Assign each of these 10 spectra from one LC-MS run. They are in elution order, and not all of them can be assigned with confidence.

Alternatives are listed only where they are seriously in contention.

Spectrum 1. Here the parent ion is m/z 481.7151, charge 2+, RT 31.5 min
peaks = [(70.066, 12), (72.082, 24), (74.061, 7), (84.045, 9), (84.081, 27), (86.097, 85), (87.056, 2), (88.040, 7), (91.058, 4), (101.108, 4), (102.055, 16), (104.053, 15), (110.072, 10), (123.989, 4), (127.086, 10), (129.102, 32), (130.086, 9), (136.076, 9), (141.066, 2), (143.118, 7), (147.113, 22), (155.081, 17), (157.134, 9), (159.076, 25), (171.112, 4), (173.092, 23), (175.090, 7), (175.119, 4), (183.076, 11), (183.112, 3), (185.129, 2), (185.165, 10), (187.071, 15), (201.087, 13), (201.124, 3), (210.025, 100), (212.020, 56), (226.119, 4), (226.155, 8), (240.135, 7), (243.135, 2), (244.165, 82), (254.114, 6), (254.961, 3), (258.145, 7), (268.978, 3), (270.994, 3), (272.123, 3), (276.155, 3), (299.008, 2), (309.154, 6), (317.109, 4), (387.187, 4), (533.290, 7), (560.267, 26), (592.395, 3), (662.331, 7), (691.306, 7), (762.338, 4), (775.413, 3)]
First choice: EAAMSNDPK
Certainty: 99%
Chemical formula: C38H63N11O16S; Calculated mass: 961.4175 Da; Precursor error: -1.9 ppm; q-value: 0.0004; Order not shown by the fragments: E1-A2, S5-D7
Ion assignments:
ion	m/z
y2	244.165
y1-H2O	129.102
Imm-K-NH3	84.081
y5	560.267
a2	173.092
y1	147.113
a1	102.055
Imm-M	104.053
b2	201.087
Imm-P	70.066
b2-H2O	183.076
Imm-E-H2O	84.045
y1-NH3	130.086
y2-H2O	226.155
y6	691.306
Imm-D	88.040
b3-H2O	254.114
internal SND	317.109
y7	762.338
Imm-K	101.108
b3	272.123
Imm-N	87.056

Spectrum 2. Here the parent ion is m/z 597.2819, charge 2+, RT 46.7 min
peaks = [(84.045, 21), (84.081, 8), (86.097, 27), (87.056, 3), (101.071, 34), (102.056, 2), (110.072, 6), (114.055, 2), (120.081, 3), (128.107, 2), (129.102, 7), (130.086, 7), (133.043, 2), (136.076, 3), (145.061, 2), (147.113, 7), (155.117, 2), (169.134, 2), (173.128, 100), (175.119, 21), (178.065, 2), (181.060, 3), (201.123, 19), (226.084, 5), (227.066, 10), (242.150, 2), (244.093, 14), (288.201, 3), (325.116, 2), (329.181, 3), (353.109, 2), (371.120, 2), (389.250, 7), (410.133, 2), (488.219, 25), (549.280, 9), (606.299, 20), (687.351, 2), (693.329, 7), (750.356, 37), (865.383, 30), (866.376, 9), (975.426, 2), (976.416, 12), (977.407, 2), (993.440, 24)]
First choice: SIQDGSGC[+57.0215]TIR
Certainty: 99%
Chemical formula: C46H80N16O19S; Calculated mass: 1192.5506 Da; Precursor error: -1.2 ppm; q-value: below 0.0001; Order not shown by the fragments: S1-I2
Ion assignments:
ion	m/z
a2	173.128
y7	750.356
Imm-Q	101.071
y8	865.383
Imm-L/I	86.097
y9-H2O 2+	488.219
y9	993.440
y1	175.119
Imm-Q-NH3	84.045
y5	606.299
b2	201.123
internal QD	244.093
y9-NH3	976.416
y4	549.280
y3	389.250
y6	693.329
y2	288.201
b3	329.181
Imm-C(cam)	133.043
y9-H2O	975.426
internal IQ	242.150
internal GS	145.061

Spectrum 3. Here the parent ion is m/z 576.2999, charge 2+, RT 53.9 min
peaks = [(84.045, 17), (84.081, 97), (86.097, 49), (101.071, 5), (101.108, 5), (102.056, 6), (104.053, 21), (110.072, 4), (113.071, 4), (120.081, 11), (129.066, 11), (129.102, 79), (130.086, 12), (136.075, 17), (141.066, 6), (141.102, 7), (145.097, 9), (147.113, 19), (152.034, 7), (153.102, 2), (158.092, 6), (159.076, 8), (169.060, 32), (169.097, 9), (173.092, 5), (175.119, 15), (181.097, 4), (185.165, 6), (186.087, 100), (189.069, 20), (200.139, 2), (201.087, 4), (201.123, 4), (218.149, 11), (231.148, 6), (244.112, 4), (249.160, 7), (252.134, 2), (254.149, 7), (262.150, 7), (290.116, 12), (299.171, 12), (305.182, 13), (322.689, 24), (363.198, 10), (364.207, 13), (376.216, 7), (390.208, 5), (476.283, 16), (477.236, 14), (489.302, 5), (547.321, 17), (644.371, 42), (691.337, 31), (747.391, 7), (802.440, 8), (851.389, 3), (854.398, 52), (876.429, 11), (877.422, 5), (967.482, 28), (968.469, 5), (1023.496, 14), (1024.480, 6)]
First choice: KFEEELASAK
Certainty: 99%
Chemical formula: C51H82N12O18; Calculated mass: 1150.5870 Da; Precursor error: -1.5 ppm; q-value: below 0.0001; Order not shown by the fragments: none
Ion assignments:
ion	m/z
Imm-K-NH3	84.081
y1-H2O	129.102
Imm-L/I	86.097
y1	147.113
Imm-E-H2O	84.045
y9	1023.496
y3	305.182
y1-NH3	130.086
y8	876.429
Imm-F	120.081
y2	218.149
y7	747.391
y4	376.216
Imm-E	102.056
a1	101.108
y5	489.302
y2-NH3	201.123
y2-H2O	200.139
Likely interfering peptide: GQIYDVSQSR [z=2] - y1 175.119, b2 186.087, y2 262.150, b3 299.171, y3 390.208, y6 691.337, y7 854.398, y8 967.482

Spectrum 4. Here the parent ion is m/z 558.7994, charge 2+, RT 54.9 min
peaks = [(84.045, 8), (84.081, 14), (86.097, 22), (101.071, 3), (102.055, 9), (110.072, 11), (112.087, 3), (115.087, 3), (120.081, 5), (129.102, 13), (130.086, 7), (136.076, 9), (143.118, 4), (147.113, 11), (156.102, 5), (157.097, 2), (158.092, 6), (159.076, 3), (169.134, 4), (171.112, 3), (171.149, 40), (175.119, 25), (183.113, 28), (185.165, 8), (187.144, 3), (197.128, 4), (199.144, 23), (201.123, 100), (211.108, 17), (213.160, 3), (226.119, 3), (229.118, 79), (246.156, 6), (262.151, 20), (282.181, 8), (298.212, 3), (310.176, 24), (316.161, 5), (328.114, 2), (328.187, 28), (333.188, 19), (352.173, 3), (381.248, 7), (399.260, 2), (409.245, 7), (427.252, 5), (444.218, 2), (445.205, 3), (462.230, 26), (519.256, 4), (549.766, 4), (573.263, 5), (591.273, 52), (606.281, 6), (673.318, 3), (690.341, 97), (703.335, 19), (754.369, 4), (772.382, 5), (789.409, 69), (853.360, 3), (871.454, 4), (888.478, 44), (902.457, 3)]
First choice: EVVVVEESAR
Certainty: 99%
Chemical formula: C47H81N13O18; Calculated mass: 1115.5823 Da; Precursor error: +1.8 ppm; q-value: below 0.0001; Order not shown by the fragments: E1-V2
Ion assignments:
ion	m/z
a2	201.123
y6	690.341
b2	229.118
y7	789.409
y5	591.273
y8	888.478
internal VV-CO	171.149
b3	328.187
y4	462.230
y1	175.119
b3-H2O	310.176
internal VV	199.144
y3	333.188
b2-H2O	211.108
a1	102.055
Imm-E-H2O	84.045
b4-H2O	409.245
y1-NH3	158.092
y2	246.156
b4	427.252
y3-NH3	316.161
y7-NH3	772.382
y5-H2O	573.263
internal VVV	298.212
internal SA	159.076
Imm-R-NH3	112.087
y6-NH3	673.318
y4-NH3	445.205
y4-H2O	444.218
a4	399.260

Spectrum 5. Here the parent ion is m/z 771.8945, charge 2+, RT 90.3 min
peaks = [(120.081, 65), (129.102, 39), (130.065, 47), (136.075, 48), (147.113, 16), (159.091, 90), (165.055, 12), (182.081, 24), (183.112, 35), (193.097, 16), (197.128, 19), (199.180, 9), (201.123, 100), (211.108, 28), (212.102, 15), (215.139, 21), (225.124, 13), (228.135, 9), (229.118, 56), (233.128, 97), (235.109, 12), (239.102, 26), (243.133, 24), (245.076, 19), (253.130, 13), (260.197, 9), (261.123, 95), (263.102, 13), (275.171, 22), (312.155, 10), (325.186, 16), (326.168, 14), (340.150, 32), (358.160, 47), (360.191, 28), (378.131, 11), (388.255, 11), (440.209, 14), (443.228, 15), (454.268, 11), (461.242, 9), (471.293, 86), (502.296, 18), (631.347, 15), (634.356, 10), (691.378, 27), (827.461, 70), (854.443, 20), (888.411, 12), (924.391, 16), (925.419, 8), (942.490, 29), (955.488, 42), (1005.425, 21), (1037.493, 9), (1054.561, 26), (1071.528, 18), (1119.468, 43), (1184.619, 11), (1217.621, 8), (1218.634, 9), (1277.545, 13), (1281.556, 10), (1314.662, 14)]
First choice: VEPYVTYGYPNLK
Certainty: 99%
Chemical formula: C74H107N15O21; Calculated mass: 1541.7766 Da; Precursor error: -1.4 ppm; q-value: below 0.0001; Order not shown by the fragments: V1-E2, P10-N11
Ion assignments:
ion	m/z
a2	201.123
y4	471.293
b2	229.118
Imm-Y	136.075
y8	955.488
y1-H2O	129.102
internal PYV	360.191
b2-H2O	211.108
y6	691.378
y9	1054.561
y7	854.443
y1	147.113
internal PNL	325.186
y11	1314.662
b3	326.168
y4-NH3	454.268
y5	634.356
y2	260.197
internal PYVT	461.242
y10 M+1	1218.634
y10	1217.621
Likely interfering peptide: EVELEDPVENIGAK [z=2] - y3 275.171, b3 358.160, y4 388.255, y5 502.296, y8 827.461, y9 942.490, y10 1071.528, y11 1184.619

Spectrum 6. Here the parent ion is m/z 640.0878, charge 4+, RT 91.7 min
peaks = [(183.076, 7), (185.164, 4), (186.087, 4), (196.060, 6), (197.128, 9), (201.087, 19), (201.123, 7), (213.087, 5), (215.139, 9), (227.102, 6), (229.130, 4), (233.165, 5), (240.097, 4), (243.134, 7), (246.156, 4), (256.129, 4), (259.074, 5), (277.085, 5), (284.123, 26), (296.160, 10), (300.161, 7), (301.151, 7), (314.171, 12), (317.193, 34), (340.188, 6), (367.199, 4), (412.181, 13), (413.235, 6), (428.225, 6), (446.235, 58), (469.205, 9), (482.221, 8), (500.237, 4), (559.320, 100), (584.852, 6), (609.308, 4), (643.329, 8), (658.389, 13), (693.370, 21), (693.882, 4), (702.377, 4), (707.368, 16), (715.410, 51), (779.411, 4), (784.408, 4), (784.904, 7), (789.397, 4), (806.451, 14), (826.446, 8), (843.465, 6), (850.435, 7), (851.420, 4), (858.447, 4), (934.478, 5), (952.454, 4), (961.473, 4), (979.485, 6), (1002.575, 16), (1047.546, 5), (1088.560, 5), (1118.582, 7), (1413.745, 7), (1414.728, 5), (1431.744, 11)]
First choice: EALADVDHKPEIIPGEQGVIEAAR
Certainty: 99%
Chemical formula: C111H181N31O38; Calculated mass: 2556.3184 Da; Precursor error: +1.5 ppm; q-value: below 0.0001; Order not shown by the fragments: E1-A2, A4-D5, V6-K9, P10-I13, P14-E16, A23-R24
Ion assignments:
ion	m/z
y5	559.320
y4	446.235
y7	715.410
y3	317.193
internal PGE	284.123
b2	201.087
b13-H2O 2+	707.368
internal PGEQ	412.181
y6	658.389
b3	314.171
b13	1431.744
b3-H2O	296.160
internal EI-CO	215.139
internal PGEQG	469.205
y8-NH3	826.446
b5-H2O	482.221
internal EI	243.134
b13-H2O	1413.745
b2-H2O	183.076
b15-NH3 2+	784.904
internal PEI	340.188
internal PE	227.102
b9	979.485
y8-H2O 2+	413.235
y4-H2O	428.225
y8	843.465
b13-NH3	1414.728
b20-H2O 2+	1047.546
y2	246.156
b9-H2O	961.473
internal QG	186.087
b5	500.237
y2-NH3	229.130
b4-H2O	367.199
b15-H2O 2+	784.408

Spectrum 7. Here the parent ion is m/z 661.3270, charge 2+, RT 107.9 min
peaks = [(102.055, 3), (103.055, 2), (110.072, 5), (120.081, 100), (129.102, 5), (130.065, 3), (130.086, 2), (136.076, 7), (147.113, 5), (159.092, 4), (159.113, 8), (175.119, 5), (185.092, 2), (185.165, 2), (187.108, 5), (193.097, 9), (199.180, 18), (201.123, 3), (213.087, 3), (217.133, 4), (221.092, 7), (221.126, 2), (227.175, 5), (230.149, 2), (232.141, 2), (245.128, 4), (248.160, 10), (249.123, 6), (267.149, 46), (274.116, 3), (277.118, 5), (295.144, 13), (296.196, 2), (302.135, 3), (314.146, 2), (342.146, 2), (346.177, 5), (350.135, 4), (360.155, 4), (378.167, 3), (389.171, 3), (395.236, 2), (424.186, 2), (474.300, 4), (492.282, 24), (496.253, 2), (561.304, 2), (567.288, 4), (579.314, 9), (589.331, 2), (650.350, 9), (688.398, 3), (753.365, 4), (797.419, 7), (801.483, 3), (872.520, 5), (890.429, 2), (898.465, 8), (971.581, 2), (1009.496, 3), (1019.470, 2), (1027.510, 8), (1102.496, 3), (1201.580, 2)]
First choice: FFETFASPFTK
Certainty: 99%
Chemical formula: C66H88N12O17; Calculated mass: 1320.6390 Da; Precursor error: +0.3 ppm; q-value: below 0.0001; Order not shown by the fragments: P8-F9
Ion assignments:
ion	m/z
Imm-F	120.081
a2	267.149
y4	492.282
b2	295.144
y2	248.160
y6	650.350
y5	579.314
y8	898.465
y9	1027.510
y7	797.419
internal TF	249.123
y1-H2O	129.102
y1	147.113
internal FE	277.118
internal PFT	346.177
internal FET-H2O	360.155
internal PF	245.128
internal PF-CO	217.133
Imm-E	102.055
y9-H2O	1009.496
internal FET	378.167
internal TF-CO	221.126
internal SP	185.092
y1-NH3	130.086
y2-H2O	230.149
y5-H2O	561.304
b3	424.186
Likely interfering peptide: GYEVAIVDSLVR [z=2] - y1 175.119, b2 221.092, b3 350.135, y4 474.300, y5 589.331, y6 688.398, y7 801.483, y8 872.520

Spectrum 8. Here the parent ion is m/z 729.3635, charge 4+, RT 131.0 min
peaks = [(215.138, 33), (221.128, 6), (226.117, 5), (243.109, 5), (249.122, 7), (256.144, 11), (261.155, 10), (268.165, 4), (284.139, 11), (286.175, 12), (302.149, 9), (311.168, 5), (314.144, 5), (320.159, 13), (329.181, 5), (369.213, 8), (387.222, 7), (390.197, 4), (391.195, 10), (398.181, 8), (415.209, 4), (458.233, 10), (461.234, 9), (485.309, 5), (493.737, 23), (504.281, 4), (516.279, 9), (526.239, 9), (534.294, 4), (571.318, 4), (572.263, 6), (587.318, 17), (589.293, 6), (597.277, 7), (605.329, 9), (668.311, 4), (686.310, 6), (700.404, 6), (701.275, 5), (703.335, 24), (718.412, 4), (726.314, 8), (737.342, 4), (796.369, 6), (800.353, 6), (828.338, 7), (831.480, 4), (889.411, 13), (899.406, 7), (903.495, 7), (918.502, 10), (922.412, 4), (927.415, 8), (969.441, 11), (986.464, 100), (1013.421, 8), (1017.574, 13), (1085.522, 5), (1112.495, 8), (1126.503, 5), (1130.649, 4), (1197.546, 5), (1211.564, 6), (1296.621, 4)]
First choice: TLATFAINAVC[+57.0215]THLGC[+57.0215]VVPWNQAENK
Certainty: 99%
Chemical formula: C128H200N36O38S2; Calculated mass: 2913.4266 Da; Precursor error: -0.6 ppm; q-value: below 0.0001; Order not shown by the fragments: T1-L2, N8-A9, V10-V18, N25-K26
Ion assignments:
ion	m/z
y8	986.464
b2	215.138
y6	703.335
y8 2+	493.737
b6-H2O	587.318
internal ATF	320.159
y7	889.411
b3	286.175
internal PW-CO	256.144
internal PW	284.139
y8-NH3	969.441
y2	261.155
internal ATFA	391.195
b5-H2O	516.279
b6	605.329
internal ATF-H2O	302.149
y4	461.234
internal PWNQ	526.239
b4-H2O	369.213
internal PWNQAE	726.314
internal PWN	398.181
b4	387.222
internal TF	249.122
internal PWNQA	597.277
b9	903.495
b7-H2O	700.404
y5	589.293
internal TF-CO	221.128
y5-NH3	572.263
y6-NH3	686.310
internal NQ	243.109
internal NQA	314.144
b3-H2O	268.165
b7	718.412
b5	534.294
y3	390.197
Likely interfering peptide: AVSAIVSFLLGPER [z=2] - b4 329.181, y4 458.233, y5 571.318, y8 918.502, y9 1017.574, y10 1130.649

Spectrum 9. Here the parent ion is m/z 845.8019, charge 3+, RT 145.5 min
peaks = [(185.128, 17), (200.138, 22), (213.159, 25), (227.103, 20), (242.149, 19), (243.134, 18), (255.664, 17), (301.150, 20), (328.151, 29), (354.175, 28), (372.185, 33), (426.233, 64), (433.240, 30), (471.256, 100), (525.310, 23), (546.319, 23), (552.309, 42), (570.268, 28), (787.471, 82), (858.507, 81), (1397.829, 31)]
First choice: AGATAVVPETLEPSLQLAAAVLSQAK
Certainty: 90%
Chemical formula: C112H191N29O37; Calculated mass: 2534.3956 Da; Precursor error: -4.6 ppm; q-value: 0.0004; Order not shown by the fragments: A1-T4, V7-L17, A19-V21, S23-K26
Ion assignments:
ion	m/z
b6	471.256
y8	787.471
y9	858.507
internal PSLQ	426.233
b7-H2O	552.309
b5	372.185
y4	433.240
internal PET	328.151
b5-H2O	354.175
internal VL	213.159
y5	546.319
y2-H2O	200.138
b4	301.150
internal PE	227.103
internal LQ	242.149
internal LE	243.134
internal LA	185.128

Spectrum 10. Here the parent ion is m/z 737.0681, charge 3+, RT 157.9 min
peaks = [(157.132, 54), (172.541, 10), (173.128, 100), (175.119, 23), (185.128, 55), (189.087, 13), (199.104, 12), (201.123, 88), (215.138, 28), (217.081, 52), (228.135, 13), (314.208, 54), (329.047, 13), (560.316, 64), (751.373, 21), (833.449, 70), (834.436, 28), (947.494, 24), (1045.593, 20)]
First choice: AIVDVAEGFVYLVSSVGVTGAR
Certainty: 60%
Ion assignments:
ion	m/z
y9	833.449
y6	560.316
b2	185.128
a2	157.132
y1	175.119
y11	1045.593

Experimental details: The origin of the sample is Glycine max. Recorded for this sample: material: leaf; setting: growth chamber, vermiculite; time: 28 days after planting. Proteins were cut into peptides with trypsin. Instrument for these spectra: Q Exactive HF.